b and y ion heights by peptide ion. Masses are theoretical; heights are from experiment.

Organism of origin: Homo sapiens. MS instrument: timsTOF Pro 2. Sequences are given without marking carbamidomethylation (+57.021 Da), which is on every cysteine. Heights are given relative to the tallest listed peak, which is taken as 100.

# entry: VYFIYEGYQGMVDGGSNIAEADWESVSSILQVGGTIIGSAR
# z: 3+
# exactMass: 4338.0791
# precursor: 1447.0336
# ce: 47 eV
| mz | relative abundance | assignment |
| --- | --- | --- |
| 246.156 | 26 | y2 |
| 390.210 | 63 | y4 |
| 616.378 | 47 | y6 |
| 831.468 | 26 | y9 |
| 930.537 | 26 | y10 |
| 1351.603 | 23 | b11 |
| 1445.215 | 100 | y29 2+ |
| 1458.828 | 23 | y15 |
| 1494.749 | 51 | y30 2+ |

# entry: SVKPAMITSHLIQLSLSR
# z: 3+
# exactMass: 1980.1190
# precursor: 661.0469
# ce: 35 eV
| mz | relative abundance | assignment |
| --- | --- | --- |
| 375.235 | 100 | y3 |
| 412.255 | 32 | b4 |
| 462.267 | 52 | y4 |
| 526.781 | 53 | b10 2+ |
| 533.822 | 12 | y9 2+ |
| 575.351 | 86 | y5 |
| 627.862 | 56 | y11 2+ |
| 684.404 | 57 | y12 2+ |
| 703.410 | 81 | y6 |
| 749.924 | 32 | y13 2+ |
| 785.443 | 31 | y14 2+ |
| 816.494 | 57 | y7 |
| 833.969 | 57 | y15 2+ |
| 898.017 | 99 | y16 2+ |
| 915.497 | 11 | b9 |
| 929.578 | 33 | y8 |
| 1052.556 | 43 | b10 |
| 1066.637 | 52 | y9 |
| 1153.669 | 55 | y10 |
| 1254.716 | 49 | y11 |
| 1367.801 | 53 | y12 |
| 1569.878 | 73 | y14 |

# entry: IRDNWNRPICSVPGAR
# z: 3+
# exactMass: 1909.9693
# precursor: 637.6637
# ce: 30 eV
| mz | relative abundance | assignment |
| --- | --- | --- |
| 385.219 | 95 | b3 |
| 400.196 | 54 | b6 2+ |
| 400.230 | 92 | y4 |
| 478.246 | 92 | b7 2+ |
| 478.753 | 72 | y9 2+ |
| 586.331 | 49 | y6 |
| 613.825 | 41 | y11 2+ |
| 685.342 | 28 | b5 |
| 706.846 | 61 | b11 2+ |
| 746.361 | 100 | y7 |
| 756.380 | 91 | b12 2+ |
| 799.385 | 35 | b6 |
| 821.399 | 75 | y14 2+ |
| 833.418 | 30 | b14 2+ |
| 868.936 | 47 | b15 2+ |
| 956.498 | 63 | y9 |

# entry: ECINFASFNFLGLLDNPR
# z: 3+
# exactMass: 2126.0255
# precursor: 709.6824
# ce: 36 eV
| mz | relative abundance | assignment |
| --- | --- | --- |
| 290.081 | 25 | b2 |
| 386.215 | 11 | y3 |
| 403.165 | 23 | b3 |
| 501.242 | 21 | y4 |
| 517.208 | 11 | b4 |
| 614.326 | 25 | y5 |
| 664.276 | 26 | b5 |
| 727.410 | 79 | y6 |
| 735.313 | 26 | b6 |
| 784.431 | 100 | y7 |
| 822.345 | 37 | b7 |
| 897.515 | 47 | y8 |
| 1044.584 | 51 | y9 |
| 1083.456 | 13 | b9 |

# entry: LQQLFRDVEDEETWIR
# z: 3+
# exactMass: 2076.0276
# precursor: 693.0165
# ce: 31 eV
| mz | relative abundance | assignment |
| --- | --- | --- |
| 242.150 | 46 | b2 |
| 288.203 | 25 | y2 |
| 370.208 | 11 | b3 |
| 451.248 | 65 | b7 2+ |
| 474.282 | 66 | y3 |
| 483.293 | 42 | b4 |
| 575.330 | 11 | y4 |
| 622.817 | 20 | b10 2+ |
| 630.361 | 31 | b5 |
| 687.338 | 100 | b11 2+ |
| 704.373 | 47 | y5 |
| 724.344 | 11 | y11 2+ |
| 797.878 | 96 | y12 2+ |
| 833.415 | 53 | y6 |
| 854.420 | 51 | y13 2+ |
| 918.450 | 80 | y14 2+ |
| 948.442 | 45 | y7 |
| 982.479 | 82 | y15 2+ |
| 1077.485 | 30 | y8 |
| 1129.600 | 10 | b9 |
| 1176.553 | 10 | y9 |
| 1244.627 | 27 | b10 |
| 1291.580 | 69 | y10 |

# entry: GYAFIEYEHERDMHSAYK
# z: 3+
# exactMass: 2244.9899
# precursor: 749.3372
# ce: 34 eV
| mz | relative abundance | assignment |
| --- | --- | --- |
| 221.092 | 29 | b2 |
| 292.129 | 49 | b3 |
| 310.176 | 46 | y2 |
| 381.213 | 22 | y3 |
| 439.198 | 30 | b4 |
| 468.245 | 27 | y4 |
| 504.240 | 61 | y8 2+ |
| 552.282 | 22 | b5 |
| 568.761 | 27 | y9 2+ |
| 605.304 | 14 | y5 |
| 620.269 | 52 | b10 2+ |
| 637.291 | 26 | y10 2+ |
| 681.324 | 47 | b6 |
| 701.812 | 19 | y11 2+ |
| 736.345 | 17 | y6 |
| 755.833 | 29 | b12 2+ |
| 783.344 | 49 | y12 2+ |
| 821.354 | 6 | b13 2+ |
| 844.388 | 33 | b7 |
| 847.865 | 83 | y13 2+ |
| 904.407 | 30 | y14 2+ |
| 968.918 | 16 | b16 2+ |
| 977.941 | 100 | y15 2+ |
| 1007.473 | 13 | y8 |
| 1013.460 | 56 | y16 2+ |
| 1050.449 | 24 | b17 2+ |
| 1110.489 | 6 | b9 |
| 1273.574 | 6 | y10 |

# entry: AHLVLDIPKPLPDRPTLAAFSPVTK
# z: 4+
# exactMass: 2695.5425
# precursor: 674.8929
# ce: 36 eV
| mz | relative abundance | assignment |
| --- | --- | --- |
| 322.187 | 21 | b3 |
| 421.256 | 19 | b4 |
| 444.282 | 47 | y4 |
| 494.303 | 16 | b9 2+ |
| 531.314 | 39 | y5 |
| 534.340 | 57 | b5 |
| 644.375 | 16 | y12 2+ |
| 649.367 | 100 | b6 |
| 705.411 | 9 | b13 2+ |
| 750.414 | 71 | y14 2+ |
| 762.451 | 7 | b7 |
| 806.956 | 36 | y15 2+ |
| 820.456 | 50 | y8 |
| 855.483 | 7 | y16 2+ |
| 933.540 | 33 | y9 |
| 968.057 | 9 | y18 2+ |
| 974.573 | 25 | b18 2+ |
| 1131.641 | 7 | y11 |

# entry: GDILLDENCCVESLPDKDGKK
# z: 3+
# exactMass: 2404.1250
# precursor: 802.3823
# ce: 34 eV
| mz | relative abundance | assignment |
| --- | --- | --- |
| 286.140 | 94 | b3 |
| 288.179 | 39 | y5 2+ |
| 332.229 | 6 | y3 |
| 394.219 | 32 | y7 2+ |
| 399.224 | 86 | b4 |
| 447.256 | 22 | y4 |
| 450.761 | 30 | y8 2+ |
| 494.277 | 15 | y9 2+ |
| 512.308 | 80 | b5 |
| 558.798 | 15 | y10 2+ |
| 575.351 | 6 | y5 |
| 608.333 | 6 | y11 2+ |
| 627.335 | 6 | b6 |
| 688.348 | 30 | y12 2+ |
| 690.378 | 35 | y6 |
| 756.377 | 47 | b7 |
| 768.363 | 39 | y13 2+ |
| 787.431 | 23 | y7 |
| 825.385 | 26 | y14 2+ |
| 870.420 | 34 | b8 |
| 889.906 | 85 | y15 2+ |
| 900.515 | 6 | y8 |
| 947.419 | 100 | y16 2+ |
| 987.547 | 50 | y9 |
| 1003.962 | 92 | y17 2+ |
| 1030.451 | 7 | b9 |
| 1060.504 | 48 | y18 2+ |
| 1116.589 | 6 | y10 |
| 1117.046 | 14 | y19 2+ |
| 1215.658 | 18 | y11 |
| 1375.689 | 6 | y12 |
| 1649.762 | 15 | y14 |